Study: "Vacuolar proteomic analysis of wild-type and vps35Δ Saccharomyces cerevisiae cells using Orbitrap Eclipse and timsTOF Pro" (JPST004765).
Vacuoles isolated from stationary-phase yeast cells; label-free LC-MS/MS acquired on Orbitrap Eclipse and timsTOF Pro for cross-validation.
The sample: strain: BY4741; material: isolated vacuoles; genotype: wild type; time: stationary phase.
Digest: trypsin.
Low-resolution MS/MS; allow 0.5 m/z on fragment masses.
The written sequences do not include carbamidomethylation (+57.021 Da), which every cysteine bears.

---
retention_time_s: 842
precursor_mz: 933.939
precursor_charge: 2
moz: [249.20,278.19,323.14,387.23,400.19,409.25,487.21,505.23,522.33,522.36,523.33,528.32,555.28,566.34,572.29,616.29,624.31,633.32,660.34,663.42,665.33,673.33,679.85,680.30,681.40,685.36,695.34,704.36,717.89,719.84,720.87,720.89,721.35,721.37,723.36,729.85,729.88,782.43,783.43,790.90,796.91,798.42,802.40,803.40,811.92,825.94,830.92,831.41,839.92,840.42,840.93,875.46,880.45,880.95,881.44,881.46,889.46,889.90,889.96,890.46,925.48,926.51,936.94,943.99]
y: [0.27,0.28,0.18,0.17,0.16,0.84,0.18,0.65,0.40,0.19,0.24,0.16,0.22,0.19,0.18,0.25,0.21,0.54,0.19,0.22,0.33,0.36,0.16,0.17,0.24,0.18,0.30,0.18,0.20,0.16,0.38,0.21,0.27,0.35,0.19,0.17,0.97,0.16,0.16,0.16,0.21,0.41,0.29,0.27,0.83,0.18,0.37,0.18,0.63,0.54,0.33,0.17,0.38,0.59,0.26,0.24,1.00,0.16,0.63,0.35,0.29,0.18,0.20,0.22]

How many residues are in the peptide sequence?
Residues: 19.

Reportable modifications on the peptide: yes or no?
The answer is no.

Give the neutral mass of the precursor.
Taking the proton mass 1.00728 off the m/z and then multiplying by 2 gives 1865.863 Da.

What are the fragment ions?
b(4)-18: 400.19
y(4): 409.25
b(5)-18: 487.21
b(5): 505.23
y(5): 522.33
b(6)-17: 616.29
b(6): 633.32
y(7): 680.30
b(15)^2: 729.88
y(16)^2: 782.43
y(17)^2: 825.94
b(17)^2: 839.92
b(18)^2: 889.46

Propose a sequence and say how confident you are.
SESNSKPSPDGTSALYGVA
Probability correct: 99%
Close rivals: none in contention

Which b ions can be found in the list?
b5, b6, b15, b17 and b18.